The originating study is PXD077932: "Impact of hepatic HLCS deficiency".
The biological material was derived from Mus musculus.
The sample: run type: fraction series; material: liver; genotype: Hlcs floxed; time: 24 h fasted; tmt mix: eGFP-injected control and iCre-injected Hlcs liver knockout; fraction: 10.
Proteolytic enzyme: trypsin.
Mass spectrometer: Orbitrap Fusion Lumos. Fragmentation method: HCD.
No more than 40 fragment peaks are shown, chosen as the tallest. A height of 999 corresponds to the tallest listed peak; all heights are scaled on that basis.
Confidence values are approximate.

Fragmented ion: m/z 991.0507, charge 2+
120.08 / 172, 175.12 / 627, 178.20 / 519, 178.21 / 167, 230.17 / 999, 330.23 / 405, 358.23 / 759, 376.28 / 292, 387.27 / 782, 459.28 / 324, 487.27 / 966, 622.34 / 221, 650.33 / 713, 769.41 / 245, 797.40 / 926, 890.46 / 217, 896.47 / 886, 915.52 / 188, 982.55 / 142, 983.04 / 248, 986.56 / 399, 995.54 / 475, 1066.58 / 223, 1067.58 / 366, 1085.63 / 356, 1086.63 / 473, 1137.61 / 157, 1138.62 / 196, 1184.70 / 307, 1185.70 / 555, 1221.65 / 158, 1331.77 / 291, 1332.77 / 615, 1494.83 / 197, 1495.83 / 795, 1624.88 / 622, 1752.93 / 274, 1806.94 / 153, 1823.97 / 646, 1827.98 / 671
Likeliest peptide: [TMT6plex]-QEYFVVAATLQDVIR (confident, 99%)
Modified residues: a TMT 6/10/11-plex tag on the N-terminus
Chemical formula: C88[13C]4H146N21[15N]O26
Theoretical neutral mass: 1980.0883 Da
Precursor error: -0.7 ppm
Share of listed intensity explained: 64%
Backbone bonds with an ion: 10 of 14
Observed mass: 1980.087 Da
Residues whose order the peaks leave open: T9-D12, V13-I14
Marked peaks:
120.08 / 172 imm F, 175.12 / 627 y1, 178.20 / 519 n/a, 178.21 / 167 n/a, 230.17 / 999 whole tag, 330.23 / 405 a1, 358.23 / 759 b1, 376.28 / 292 n/a, 387.27 / 782 y3, 459.28 / 324 a2, 487.27 / 966 b2, 622.34 / 221 a3, 650.33 / 713 b3, 769.41 / 245 a4, 797.40 / 926 b4, 890.46 / 217 n/a, 896.47 / 886 b5, 915.52 / 188 y8, 982.55 / 142 n/a, 983.04 / 248 n/a, 986.56 / 399 y9, 995.54 / 475 b6, 1066.58 / 223 b7, 1067.58 / 366 n/a, 1085.63 / 356 y10, 1086.63 / 473 y10 isotope, 1137.61 / 157 b8, 1138.62 / 196 b8 isotope, 1184.70 / 307 y11, 1185.70 / 555 n/a, 1221.65 / 158 n/a, 1331.77 / 291 y12, 1332.77 / 615 n/a, 1494.83 / 197 y13, 1495.83 / 795 n/a, 1624.88 / 622 n/a, 1752.93 / 274 n/a, 1806.94 / 153 n/a, 1823.97 / 646 n/a, 1827.98 / 671 n/a